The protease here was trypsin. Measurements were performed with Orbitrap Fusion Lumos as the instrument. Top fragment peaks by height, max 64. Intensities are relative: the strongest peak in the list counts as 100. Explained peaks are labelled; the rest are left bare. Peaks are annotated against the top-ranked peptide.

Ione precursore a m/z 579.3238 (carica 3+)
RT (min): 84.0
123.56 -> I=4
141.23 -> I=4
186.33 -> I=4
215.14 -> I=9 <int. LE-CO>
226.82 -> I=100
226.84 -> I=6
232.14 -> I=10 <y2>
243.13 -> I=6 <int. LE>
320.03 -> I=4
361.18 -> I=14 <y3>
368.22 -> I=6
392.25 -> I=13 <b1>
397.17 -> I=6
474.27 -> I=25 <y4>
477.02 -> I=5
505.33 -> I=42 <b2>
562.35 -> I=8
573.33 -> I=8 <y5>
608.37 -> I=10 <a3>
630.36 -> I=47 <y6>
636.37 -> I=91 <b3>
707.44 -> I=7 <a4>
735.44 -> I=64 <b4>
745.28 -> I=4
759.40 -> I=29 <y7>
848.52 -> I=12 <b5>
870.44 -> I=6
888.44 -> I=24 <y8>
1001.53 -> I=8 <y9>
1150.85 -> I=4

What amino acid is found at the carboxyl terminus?
That is arginine (R).

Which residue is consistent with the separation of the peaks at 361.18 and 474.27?
They sit 113.09 apart, and that matches leucine or isoleucine (L/I) (residue mass 113.08).

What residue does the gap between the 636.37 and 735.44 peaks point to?
The separation is 99.07, consistent with valine (V) at residue mass 99.07.

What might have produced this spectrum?
(tmtpro)-SLMVLEEGVIEGR
Match probability: 99%